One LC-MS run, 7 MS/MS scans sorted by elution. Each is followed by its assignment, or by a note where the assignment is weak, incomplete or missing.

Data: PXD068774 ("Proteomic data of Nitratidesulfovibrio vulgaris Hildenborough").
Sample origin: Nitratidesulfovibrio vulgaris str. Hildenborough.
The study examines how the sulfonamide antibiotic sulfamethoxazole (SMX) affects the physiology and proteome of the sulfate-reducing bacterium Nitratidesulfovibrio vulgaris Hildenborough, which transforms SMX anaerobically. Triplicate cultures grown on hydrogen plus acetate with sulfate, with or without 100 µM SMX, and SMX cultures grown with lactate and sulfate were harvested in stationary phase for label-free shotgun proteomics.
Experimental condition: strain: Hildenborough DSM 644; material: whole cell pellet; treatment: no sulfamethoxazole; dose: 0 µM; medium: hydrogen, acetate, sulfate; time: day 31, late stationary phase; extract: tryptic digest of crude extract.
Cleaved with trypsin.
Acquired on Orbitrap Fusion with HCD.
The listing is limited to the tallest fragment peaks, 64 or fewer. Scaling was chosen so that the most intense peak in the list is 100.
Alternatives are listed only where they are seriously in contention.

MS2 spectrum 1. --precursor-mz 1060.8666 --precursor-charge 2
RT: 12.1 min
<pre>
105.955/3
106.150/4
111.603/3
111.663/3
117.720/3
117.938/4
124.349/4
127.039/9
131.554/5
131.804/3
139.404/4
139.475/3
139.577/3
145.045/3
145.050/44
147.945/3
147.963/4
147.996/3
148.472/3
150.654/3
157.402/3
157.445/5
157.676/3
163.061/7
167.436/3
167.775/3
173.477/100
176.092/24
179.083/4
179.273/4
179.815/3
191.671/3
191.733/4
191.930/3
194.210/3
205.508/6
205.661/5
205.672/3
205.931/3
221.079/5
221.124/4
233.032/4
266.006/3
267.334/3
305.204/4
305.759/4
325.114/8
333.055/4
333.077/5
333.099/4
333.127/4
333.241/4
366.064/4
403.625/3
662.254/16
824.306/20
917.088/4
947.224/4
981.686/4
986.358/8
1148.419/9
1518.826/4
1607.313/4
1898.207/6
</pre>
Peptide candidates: unidentified

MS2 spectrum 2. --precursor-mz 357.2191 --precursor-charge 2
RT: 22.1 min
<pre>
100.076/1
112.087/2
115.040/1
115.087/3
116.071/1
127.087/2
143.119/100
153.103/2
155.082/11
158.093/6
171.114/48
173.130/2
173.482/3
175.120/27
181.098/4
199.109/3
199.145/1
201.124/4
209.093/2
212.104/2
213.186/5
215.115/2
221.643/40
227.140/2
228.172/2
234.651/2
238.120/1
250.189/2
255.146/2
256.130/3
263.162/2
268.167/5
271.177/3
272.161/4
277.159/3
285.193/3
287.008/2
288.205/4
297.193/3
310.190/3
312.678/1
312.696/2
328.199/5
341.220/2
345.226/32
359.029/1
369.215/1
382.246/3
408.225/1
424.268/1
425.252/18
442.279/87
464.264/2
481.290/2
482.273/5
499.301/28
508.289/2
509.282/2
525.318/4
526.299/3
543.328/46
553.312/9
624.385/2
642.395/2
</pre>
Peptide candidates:
- AVTPGLR, probability 0.95
Theoretical neutral mass: 712.4232 Da | From protein: phosphoenolpyruvate--glycerone phosphotransferase (DVU_0979, Q72DF0) | Position in protein: 346-352 | Taxon: Nitratidesulfovibrio vulgaris
Matched peaks: 175.120 = y1, 288.205 = y2, 345.226 = y3, 442.279 = y4, 221.643 = y4++, 543.328 = y5, 642.395 = y6, 171.114 = b2, 272.161 = b3, 369.215 = b4, 158.093 = y1-NH3, 271.177 = y2-NH3, 328.199 = y3-NH3, 424.268 = y4-H2O, 425.252 = y4-NH3, 525.318 = y5-H2O, 526.299 = y5-NH3, 263.162 = y5-H2O++, 624.385 = y6-H2O, 312.696 = y6-H2O++, 153.103 = b2-H2O, 408.225 = b5-H2O, 143.119 = a2, 341.220 = a4, 127.087 = internal PG-CO, 155.082 = internal PG, 173.130 = internal VT-CO, 181.098 = internal TP-H2O, 199.109 = internal TP, 201.124 = internal VT, 238.120 = internal TPG-H2O, 256.130 = internal TPG, 268.167 = internal PGL, 112.087 = immonium R-NH3

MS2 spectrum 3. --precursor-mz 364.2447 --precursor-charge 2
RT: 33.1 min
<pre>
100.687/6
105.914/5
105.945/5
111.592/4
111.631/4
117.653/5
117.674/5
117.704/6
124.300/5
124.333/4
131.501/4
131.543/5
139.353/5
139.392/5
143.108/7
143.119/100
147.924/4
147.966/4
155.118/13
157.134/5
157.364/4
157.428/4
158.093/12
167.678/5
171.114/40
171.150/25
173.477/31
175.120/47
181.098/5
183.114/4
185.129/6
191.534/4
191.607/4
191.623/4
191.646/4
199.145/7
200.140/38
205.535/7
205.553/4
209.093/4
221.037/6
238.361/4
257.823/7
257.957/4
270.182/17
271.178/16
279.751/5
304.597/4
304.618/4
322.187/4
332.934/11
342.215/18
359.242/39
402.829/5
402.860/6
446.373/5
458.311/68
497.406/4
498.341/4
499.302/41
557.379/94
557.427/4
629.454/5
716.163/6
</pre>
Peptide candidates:
- AVVVALR, probability 0.55
- another sequence or form, probability 0.45
Matched peaks: 175.120 = y1, 359.242 = y3, 458.311 = y4, 557.379 = y5, 171.114 = b2, 270.182 = b3, 158.093 = y1-NH3, 271.178 = y2-NH3, 342.215 = y3-NH3, 143.119 = a2, 157.134 = internal AL-CO, 171.150 = internal VV-CO, 185.129 = internal AL, 199.145 = internal VV

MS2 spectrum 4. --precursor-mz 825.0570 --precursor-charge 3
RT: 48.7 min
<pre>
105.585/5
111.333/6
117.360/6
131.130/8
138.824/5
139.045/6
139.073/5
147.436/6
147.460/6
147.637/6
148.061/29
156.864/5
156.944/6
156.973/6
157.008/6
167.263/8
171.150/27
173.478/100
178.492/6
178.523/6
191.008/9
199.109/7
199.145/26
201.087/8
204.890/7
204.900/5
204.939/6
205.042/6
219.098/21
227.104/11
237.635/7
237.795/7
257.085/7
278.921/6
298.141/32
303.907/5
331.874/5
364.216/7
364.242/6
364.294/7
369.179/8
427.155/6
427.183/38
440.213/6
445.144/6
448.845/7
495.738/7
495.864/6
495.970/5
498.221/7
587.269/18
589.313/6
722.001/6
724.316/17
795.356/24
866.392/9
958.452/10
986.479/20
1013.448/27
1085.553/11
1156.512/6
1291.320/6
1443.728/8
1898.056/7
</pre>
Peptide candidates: no reliable match

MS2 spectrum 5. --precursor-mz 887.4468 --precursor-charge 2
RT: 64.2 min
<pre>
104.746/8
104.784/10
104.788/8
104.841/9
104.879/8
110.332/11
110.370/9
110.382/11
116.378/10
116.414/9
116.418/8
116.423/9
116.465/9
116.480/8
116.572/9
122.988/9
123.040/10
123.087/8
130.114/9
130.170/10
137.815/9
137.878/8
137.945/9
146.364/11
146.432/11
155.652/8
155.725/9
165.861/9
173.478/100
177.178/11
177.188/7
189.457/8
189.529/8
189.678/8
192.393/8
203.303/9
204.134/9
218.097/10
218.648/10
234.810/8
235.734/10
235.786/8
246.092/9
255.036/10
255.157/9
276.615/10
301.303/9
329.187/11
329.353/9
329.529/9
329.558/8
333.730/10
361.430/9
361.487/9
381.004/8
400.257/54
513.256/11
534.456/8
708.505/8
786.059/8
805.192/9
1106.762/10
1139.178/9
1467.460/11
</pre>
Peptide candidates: unknown

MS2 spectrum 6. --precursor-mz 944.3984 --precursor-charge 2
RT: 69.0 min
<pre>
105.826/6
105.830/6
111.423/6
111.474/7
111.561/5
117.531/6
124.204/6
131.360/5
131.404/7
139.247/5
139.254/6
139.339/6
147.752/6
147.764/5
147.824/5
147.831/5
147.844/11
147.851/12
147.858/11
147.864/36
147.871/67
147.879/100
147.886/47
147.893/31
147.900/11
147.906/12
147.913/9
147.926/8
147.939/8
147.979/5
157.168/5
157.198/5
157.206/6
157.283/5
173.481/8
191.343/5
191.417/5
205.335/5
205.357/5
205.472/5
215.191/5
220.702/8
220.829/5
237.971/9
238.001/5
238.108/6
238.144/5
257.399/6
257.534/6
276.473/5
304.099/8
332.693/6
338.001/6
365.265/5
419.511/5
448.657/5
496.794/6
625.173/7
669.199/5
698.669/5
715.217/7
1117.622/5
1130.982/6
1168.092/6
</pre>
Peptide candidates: no peptide assigned

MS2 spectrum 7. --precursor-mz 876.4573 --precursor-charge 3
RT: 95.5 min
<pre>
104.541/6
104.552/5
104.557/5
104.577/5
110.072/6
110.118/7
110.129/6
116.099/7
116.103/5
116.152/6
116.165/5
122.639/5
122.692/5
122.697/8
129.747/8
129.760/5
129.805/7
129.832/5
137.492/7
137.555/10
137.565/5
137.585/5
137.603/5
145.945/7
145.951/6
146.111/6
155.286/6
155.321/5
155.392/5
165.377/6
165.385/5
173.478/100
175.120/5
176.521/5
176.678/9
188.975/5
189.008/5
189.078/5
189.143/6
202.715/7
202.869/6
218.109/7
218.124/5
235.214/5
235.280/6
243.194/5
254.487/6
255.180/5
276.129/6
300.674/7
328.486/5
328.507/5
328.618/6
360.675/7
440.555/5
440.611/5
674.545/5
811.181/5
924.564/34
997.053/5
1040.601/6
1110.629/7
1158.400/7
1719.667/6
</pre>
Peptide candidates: unassigned